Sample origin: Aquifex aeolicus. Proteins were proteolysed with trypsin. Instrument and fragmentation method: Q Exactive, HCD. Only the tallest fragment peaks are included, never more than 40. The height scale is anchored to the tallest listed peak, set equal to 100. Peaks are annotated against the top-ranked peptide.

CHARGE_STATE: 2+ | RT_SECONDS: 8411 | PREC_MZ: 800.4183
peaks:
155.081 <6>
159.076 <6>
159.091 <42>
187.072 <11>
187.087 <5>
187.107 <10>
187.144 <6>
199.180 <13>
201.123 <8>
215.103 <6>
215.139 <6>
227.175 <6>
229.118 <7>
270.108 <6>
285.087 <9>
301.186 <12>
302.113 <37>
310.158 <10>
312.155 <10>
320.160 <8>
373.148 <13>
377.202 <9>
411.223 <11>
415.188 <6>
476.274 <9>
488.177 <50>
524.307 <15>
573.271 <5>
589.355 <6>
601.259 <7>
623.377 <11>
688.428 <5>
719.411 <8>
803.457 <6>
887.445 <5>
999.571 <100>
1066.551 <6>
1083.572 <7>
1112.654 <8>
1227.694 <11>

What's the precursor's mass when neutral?
1598.822 Da, from (m/z − 1.00728) × 2.

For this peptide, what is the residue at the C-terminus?
Lysine, K.

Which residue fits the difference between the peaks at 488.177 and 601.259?
It works out to 113.082, which fits leucine or isoleucine (L/I) (residue mass 113.084).

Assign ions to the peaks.
y3 at 377.202, y4 at 476.274, y5 at 589.355, y6 at 688.428, y7 at 803.457, y9 at 999.571, y10 at 1112.654, y11 at 1227.694, b2 at 187.072, b3 at 373.148, b4 at 488.177, b5 at 601.259, a2 at 159.076, a5 at 573.271, internal VD-CO at 187.107, internal VT at 201.123, internal VD at 215.103, internal DI at 229.118, internal WD at 302.113, internal PVD at 312.155, internal PVDV at 411.223, internal PVDVL at 524.307, internal PVDVLV at 623.377, immonium W at 159.091

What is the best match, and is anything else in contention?
* DAWDIPVDVLVTEK - 0.99

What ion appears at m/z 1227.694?
That's y11 at m/z 1227.694, in other words the last 11 residues (DIPVDVLVTEK), charge 1+.